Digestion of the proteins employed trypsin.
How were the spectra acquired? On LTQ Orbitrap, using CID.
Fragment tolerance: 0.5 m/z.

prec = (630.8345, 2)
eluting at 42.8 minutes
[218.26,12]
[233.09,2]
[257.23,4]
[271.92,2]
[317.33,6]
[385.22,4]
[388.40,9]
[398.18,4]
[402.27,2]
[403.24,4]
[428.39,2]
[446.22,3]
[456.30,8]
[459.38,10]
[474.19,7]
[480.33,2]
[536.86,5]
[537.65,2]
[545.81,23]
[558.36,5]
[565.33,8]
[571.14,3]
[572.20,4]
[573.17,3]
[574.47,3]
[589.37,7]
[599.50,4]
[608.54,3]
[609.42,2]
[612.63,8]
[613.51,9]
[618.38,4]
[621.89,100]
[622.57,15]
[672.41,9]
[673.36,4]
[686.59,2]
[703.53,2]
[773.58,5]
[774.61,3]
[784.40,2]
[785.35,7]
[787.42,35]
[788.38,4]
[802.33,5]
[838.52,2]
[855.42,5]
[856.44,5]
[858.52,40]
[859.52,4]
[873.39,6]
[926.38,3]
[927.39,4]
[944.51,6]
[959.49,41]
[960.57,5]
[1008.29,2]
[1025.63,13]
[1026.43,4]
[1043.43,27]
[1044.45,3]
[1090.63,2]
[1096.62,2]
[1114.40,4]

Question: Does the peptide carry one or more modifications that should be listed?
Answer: Modifications to report: none.

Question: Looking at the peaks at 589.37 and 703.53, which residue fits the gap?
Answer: The distance between the peaks is 114.16, which fits the residue mass of asparagine (N), 114.04.

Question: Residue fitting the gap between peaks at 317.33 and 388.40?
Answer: The distance between the peaks is 71.07, which fits the residue mass of alanine (A), 71.04.

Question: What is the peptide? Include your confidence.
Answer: {"LGMTADNVAAVAK": "99%"}

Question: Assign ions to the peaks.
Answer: precursor-H2O^2+ (621.89), y10 (959.49), y9 (858.52), y8 (787.42), b11 (1043.43), y11^2+ (545.81), b11-H2O (1025.63), y2 (218.26), y5 (459.38), y4 (388.40), y7 (672.41), y12-H2O^2+ (565.33), b5-H2O (456.30), b8-NH3 (785.35), b5 (474.19), b6 (589.37), b9 (873.39), y3 (317.33), b10 (944.51), y6 (558.36), y10 iso1 (960.57), b9-NH3 (856.44), b9-H2O (855.42), b8 (802.33), b4 (403.24), y9 iso1 (859.52), b10-NH3 (927.39), b4-H2O (385.22), y8 iso1 (788.38), y7 iso1 (673.36), b11 iso1 (1044.45), b6-H2O (571.14), b10-H2O (926.38), a5 (446.22), b8-H2O (784.40), y11 (1090.63), b7 (703.53), b12-H2O (1096.62)

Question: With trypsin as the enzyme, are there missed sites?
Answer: No site was missed.

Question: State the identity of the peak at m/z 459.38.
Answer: The peak at m/z 459.38 is y5: the last 5 residues (AAVAK), charge 1+.

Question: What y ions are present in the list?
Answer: y2, y3, y4, y5, y6, y7, y8, y9, y10 and y11.